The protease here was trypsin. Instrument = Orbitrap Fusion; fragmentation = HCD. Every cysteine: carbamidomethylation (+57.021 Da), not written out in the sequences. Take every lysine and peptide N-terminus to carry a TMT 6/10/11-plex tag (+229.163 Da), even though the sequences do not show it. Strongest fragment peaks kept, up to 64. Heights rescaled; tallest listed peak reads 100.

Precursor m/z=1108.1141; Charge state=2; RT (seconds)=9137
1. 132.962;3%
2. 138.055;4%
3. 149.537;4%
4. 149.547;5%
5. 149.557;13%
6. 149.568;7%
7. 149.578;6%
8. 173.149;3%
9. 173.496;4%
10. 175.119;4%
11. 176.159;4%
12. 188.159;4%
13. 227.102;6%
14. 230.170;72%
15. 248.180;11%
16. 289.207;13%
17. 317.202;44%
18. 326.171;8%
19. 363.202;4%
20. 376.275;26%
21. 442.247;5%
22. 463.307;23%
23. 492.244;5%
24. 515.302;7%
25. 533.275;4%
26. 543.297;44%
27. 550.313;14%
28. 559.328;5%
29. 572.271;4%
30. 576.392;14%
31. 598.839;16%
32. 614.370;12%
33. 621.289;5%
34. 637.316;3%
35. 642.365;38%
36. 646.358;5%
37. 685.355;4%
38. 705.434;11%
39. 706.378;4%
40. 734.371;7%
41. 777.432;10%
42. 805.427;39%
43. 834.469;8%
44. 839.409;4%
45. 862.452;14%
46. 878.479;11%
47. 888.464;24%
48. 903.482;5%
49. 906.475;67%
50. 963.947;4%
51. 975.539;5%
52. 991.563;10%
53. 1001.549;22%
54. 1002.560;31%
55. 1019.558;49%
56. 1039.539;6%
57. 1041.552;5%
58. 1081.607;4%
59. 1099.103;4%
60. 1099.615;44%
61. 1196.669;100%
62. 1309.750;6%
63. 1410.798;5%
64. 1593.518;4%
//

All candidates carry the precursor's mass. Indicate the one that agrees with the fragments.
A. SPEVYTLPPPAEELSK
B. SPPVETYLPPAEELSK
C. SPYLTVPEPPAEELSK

Choice A, SPEVYTLPPPAEELSK. b and y ions matched to peaks: 18 for A, 9 for B and 9 for C.

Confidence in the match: 99%
Peak identities:
- 1196.669: y9
- 230.170: intact tag
- 906.475: b6
- 1019.558: b7
- 1099.615: y8
- 317.202: b1
- 543.297: b3
- 805.427: b5
- 642.365: b4
- 1002.560: y7
- 376.275: y1
- 888.464: b6-H2O
- 463.307: y2
- 1001.549: b7-H2O
- 598.839: y9++
- 576.392: y3
- 550.313: y8++
- 289.207: a1
- 614.370: a4
- 705.434: y4
- 878.479: a6
- 991.563: a7
- 777.432: a5
- 326.171: internal PEV
- 834.469: y5
- 515.302: a3
- 1309.750: y10
- 227.102: internal PE
- 492.244: internal PPPAE
- 1410.798: y11
- 621.289: internal PPPAEE
- 1081.607: y8-H2O
- 363.202: internal PPPA
- 1099.103: precursor-H2O++
- 637.316: internal PPAEEL